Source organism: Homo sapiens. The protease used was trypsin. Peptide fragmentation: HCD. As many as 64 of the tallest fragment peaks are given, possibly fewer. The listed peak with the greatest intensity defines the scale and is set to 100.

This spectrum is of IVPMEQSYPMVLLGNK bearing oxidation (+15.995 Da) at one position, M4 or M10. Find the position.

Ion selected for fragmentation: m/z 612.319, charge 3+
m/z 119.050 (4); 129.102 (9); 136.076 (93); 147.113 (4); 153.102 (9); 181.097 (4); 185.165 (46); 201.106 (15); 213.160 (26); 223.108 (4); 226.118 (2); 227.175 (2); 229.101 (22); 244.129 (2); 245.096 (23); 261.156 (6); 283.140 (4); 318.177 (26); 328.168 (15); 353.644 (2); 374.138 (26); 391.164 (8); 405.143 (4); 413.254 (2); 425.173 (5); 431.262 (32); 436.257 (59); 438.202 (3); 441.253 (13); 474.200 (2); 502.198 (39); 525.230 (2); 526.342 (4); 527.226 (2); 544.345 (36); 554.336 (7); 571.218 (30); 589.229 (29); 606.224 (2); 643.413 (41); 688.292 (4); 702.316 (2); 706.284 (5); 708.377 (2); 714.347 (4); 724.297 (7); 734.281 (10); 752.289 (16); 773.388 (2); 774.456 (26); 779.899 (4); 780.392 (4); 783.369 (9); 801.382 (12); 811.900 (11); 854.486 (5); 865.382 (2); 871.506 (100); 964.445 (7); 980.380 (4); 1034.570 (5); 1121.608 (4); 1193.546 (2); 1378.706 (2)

The site that agrees with y8^2+ at 436.257, y7 at 774.456 and y8 at 871.506 is M4 and not M10. IVPM[Oxidation]EQSYPMVLLGNK, with M4 as the site.

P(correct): 99%
Matched peaks: 129.10: y1-H2O, 136.08: Imm-Y, 147.11: y1, 185.17: a2, 201.11: internal PM-CO, 213.16: b2, 227.18: internal LL, 229.10: internal PM, 244.13: y2-NH3, 245.10: internal PM[Oxidation], 261.16: y2, 318.18: y3, 328.17: internal PMV, 374.14: internal PM[Oxidation]E, 405.14: internal M[Oxidation]EQ, 413.25: y4-H2O, 431.26: y4, 436.26: y8^2+, 441.25: internal PMVL, 502.20: internal PM[Oxidation]EQ, 544.35: y5, 554.34: internal PMVLL, 589.23: internal PM[Oxidation]EQS, 643.41: y6, 714.35: b6, 752.29: internal PM[Oxidation]EQSY, 773.39: a7, 774.46: y7, 779.90: y14-CH4SO^2+, 783.37: b7-H2O, 801.38: b7, 811.90: y14^2+, 854.49: y8-NH3, 871.51: y8, 964.45: b8, 1034.57: y9, 1121.61: y10, 1378.71: y12